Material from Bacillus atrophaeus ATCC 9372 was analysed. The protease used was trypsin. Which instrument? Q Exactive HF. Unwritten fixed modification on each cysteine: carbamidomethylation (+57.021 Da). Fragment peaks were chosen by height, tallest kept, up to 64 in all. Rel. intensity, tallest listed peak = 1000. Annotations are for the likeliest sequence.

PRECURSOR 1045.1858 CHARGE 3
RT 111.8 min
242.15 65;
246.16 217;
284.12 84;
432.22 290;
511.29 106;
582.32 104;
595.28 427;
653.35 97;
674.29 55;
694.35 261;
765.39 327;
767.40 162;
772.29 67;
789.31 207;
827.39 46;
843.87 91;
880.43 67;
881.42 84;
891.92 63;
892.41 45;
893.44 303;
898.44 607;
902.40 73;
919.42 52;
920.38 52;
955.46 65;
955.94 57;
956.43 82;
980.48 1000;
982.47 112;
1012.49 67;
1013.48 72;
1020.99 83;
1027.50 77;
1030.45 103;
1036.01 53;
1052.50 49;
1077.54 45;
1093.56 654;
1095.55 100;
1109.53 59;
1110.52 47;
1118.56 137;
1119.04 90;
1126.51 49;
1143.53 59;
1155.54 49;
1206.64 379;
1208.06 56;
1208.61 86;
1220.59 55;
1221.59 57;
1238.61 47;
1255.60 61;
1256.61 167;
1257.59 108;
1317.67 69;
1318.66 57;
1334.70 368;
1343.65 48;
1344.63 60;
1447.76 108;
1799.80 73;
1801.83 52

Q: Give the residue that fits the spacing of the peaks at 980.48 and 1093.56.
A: The gap comes to 113.08. The residue that fits is leucine or isoleucine (L/I), residue mass 113.08.

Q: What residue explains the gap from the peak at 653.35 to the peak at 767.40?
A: With a residue mass of 114.04, asparagine (N) matches the gap of 114.05.

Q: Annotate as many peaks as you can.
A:
980.48	y9
1093.56	y10
898.44	b9
595.28	y5
1206.64	y11
1334.70	y12
765.39	y7
893.44	y8
432.22	y4
694.35	y6
246.16	y2
1256.61	b13
767.40	b8
1118.56	y21++
1447.76	y13
511.29	b5
582.32	b6
653.35	b7
843.87	b17++
284.12	PDA internal
881.42	b9-NH3
1020.99	b20++
956.43	b19-NH3++ isotope
1799.80	b18
1317.67	y12-NH3
1012.49	b20-NH3++
880.43	b9-H2O
955.46	b19-H2O++
242.15	IQ internal
891.92	b18-NH3++
1109.53	b12
955.94	b19-NH3++
1220.59	b24++
1343.65	b14
1238.61	b13-H2O
1077.54	b21++

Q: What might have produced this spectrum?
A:
* KPDAVAANMPGGFSNNDIQLLSQAVYGEAR (confidence 0.99)

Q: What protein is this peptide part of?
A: Spore cortex-lytic enzyme (BATR1942_09345, A0ABM5LYN7), residues 180 to 209.